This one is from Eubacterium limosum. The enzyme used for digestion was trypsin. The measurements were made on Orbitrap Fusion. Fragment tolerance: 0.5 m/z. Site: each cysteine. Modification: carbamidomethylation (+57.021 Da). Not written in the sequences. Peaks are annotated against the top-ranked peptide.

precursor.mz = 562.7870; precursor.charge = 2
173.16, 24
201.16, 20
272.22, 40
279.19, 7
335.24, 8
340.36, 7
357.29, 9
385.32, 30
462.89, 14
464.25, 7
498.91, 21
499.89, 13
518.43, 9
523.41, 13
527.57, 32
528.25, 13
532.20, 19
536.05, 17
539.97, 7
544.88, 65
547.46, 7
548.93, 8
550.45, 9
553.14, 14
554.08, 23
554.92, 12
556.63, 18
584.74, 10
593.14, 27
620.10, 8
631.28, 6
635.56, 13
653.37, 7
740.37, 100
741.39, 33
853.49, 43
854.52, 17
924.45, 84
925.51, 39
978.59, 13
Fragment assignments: 335.24 is y_3; 464.25 is y_4; 740.37 is y_6; 853.49 is y_7; 924.45 is y_8; 462.89 is y_8++; 201.16 is b_2; 272.22 is b_3; 385.32 is b_4; 978.59 is b_9; 173.16 is a_2; 357.29 is a_4; 554.08 is precursor-H2O++; 741.39 is y_6 13C; 854.52 is y_7 13C; 925.51 is y_8 13C
Matches:
  SLALFEEGMK (99%)
Modified residues: none; Formula: C50H81N11O16S; Precursor mass error: +1.0 ppm; Explained intensity: 58%; Bond coverage: 6 of 9; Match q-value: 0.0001; Source protein: Exodeoxyribonuclease 7 small subunit (xseB, A0A1H0LVB9); Species: Eubacterium limosum; Measured neutral mass: 1123.559 Da; Order not shown by the fragments: S1-L2, F5-E6, G8-M9